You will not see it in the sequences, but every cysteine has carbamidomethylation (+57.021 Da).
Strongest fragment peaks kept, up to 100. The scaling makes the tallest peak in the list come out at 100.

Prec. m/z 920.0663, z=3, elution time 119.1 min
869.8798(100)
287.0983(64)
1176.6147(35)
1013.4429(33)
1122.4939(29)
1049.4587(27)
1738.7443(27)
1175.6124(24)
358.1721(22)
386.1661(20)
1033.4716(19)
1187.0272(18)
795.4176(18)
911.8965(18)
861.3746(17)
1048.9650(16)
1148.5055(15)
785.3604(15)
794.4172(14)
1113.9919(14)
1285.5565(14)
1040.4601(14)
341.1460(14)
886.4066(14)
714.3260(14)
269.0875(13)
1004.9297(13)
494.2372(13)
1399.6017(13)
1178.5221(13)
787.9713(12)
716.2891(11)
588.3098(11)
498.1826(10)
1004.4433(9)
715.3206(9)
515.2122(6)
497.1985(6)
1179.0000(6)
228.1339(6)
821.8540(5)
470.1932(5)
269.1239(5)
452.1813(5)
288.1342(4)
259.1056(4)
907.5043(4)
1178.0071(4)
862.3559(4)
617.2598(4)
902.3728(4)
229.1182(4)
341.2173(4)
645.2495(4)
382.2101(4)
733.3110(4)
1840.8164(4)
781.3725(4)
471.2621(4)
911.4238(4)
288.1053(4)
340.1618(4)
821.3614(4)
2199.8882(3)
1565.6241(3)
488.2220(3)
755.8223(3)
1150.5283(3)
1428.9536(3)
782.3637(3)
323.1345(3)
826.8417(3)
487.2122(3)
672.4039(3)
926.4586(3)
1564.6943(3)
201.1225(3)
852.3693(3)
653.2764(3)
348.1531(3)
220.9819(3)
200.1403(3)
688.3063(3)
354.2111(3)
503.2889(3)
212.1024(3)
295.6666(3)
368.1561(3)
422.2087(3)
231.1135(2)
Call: DGNVEFAWTPNQNHDFTAGYGFDR (prob. 99%)
Calculated mass: 2757.1844 Da | Precursor mass error: -2.7 ppm | Share of listed intensity explained: 71% | Backbone bonds with an ion: 15 of 23 | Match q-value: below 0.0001 | Protein match: Colicin I receptor (cirA, P17315) | Neutral mass: 2757.177 Da
Ions assigned: 201.1225 is internal VE-CO; 212.1024 is internal PN; 229.1182 is internal VE; 259.1056 is a3; 269.0875 is b3-H2O; 287.0983 is b3; 288.1342 is internal WT; 340.1618 is internal PNQ; 348.1531 is internal EFA; 358.1721 is a4; 368.1561 is b4-H2O; 386.1661 is b4; 487.2122 is a5; 494.2372 is y4; 497.1985 is b5-H2O; 498.1826 is b5-NH3; 515.2122 is b5; 645.2495 is b6-NH3; 714.3260 is y6; 716.2891 is b7-NH3; 733.3110 is b7; 755.8223 is y13-NH3^2+; 785.3604 is y7; 821.3614 is y14^2+; 861.3746 is y15-NH3^2+; 869.8798 is y15^2+; 886.4066 is y8; 902.3728 is b8-NH3; 911.8965 is y16-NH3^2+; 1004.4433 is y17-H2O^2+; 1004.9297 is y17-NH3^2+; 1013.4429 is y17^2+; 1033.4716 is y9; 1040.4601 is y18-NH3^2+; 1048.9650 is y18^2+; 1049.4587 is y18^2+ isotope; 1113.9919 is y19-NH3^2+; 1122.4939 is y19^2+; 1148.5055 is y10; 1178.0071 is y20-H2O^2+; 1178.5221 is y20-NH3^2+; 1187.0272 is y20^2+; 1285.5565 is y11; 1399.6017 is y12; 1738.7443 is y15

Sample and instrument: Organisms in this study: Escherichia coli and Bacillus subtilis subsp. subtilis 6051-HGW. The sample: strain: K12; material: cells; medium: M9 minimal medium with glucose; treatment: glucose-2-13C labeling; dose: 0% 13C2 glucose (natural abundance). Cleaved with trypsin. Peptides were fragmented with HCD and the spectra were recorded on Q Exactive Plus.